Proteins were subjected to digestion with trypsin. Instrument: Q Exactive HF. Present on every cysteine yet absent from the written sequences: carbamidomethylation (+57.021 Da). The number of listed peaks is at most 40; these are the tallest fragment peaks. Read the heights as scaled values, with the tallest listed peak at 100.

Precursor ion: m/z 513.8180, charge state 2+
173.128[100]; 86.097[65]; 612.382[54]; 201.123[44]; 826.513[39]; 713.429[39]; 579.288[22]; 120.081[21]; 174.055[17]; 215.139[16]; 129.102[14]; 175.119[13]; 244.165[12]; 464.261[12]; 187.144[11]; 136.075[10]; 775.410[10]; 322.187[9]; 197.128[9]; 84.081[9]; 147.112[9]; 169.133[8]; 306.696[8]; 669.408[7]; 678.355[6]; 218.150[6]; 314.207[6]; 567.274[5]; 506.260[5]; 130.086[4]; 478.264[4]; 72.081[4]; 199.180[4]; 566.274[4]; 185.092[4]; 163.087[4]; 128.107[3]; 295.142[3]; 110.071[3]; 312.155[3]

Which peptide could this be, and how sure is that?
1. SIITPNILR (prob. 0.95)

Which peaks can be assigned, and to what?
m/z 86.097: Imm-L/I
m/z 173.128: a2
m/z 175.119: y1
m/z 187.144: IT-CO internal
m/z 197.128: IT-H2O internal
m/z 201.123: b2
m/z 215.139: IT internal
m/z 306.696: y5++
m/z 314.207: b3
m/z 612.382: y5
m/z 713.429: y6
m/z 826.513: y7

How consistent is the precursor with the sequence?
The error is -1.8 ppm relative to the theoretical m/z of 513.8189.

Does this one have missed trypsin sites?
No missed sites.